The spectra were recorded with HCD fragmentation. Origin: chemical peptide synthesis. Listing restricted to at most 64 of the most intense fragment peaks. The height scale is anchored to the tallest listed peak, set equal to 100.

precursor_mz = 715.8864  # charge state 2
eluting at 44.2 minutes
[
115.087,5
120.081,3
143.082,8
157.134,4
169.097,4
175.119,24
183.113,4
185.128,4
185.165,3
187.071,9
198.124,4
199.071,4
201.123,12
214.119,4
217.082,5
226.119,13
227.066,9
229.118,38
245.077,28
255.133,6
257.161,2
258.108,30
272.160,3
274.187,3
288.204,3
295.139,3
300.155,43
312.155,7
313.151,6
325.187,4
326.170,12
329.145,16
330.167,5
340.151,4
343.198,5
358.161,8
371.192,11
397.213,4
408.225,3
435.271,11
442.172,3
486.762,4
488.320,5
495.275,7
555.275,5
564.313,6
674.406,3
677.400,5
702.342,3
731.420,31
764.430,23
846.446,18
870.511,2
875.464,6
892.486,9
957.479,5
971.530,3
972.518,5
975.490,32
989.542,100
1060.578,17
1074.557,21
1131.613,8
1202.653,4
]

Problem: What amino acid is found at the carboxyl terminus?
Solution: R (arginine).

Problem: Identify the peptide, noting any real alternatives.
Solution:
  LDAAAPQSLEFLR | 99%

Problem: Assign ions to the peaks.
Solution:
ion	m/z
y1	175.119
y2	288.204
y3	435.271
y4	564.313
y5	677.400
y6	764.430
y7	892.486
y8	989.542
y8^2	495.275
y9	1060.578
y10	1131.613
y11	1202.653
b2	229.118
b3	300.155
b4	371.192
y7-NH3	875.464
y8-H2O	971.530
y8-NH3	972.518
y8-NH3^2	486.762
a2	201.123
a3	272.160
a4	343.198
int(AA-CO)	115.087
int(AA)	143.082
int(AP)	169.097
int(DA)	187.071
int(PQ-CO)	198.124
int(AAA)	214.119
int(PQ)	226.119
int(DAA)	258.108
int(PQS-H2O)	295.139
int(SLE-H2O)	312.155
int(PQS)	313.151
int(DAAA)	329.145
int(SLE)	330.167
int(PQSLE)	555.275
int(PQSLEF)	702.342
imm F	120.081

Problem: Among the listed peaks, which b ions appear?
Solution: b2, b3 and b4.

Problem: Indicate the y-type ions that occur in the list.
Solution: y1, y2, y3, y4, y5, y6, y7, y8, y9, y10 and y11.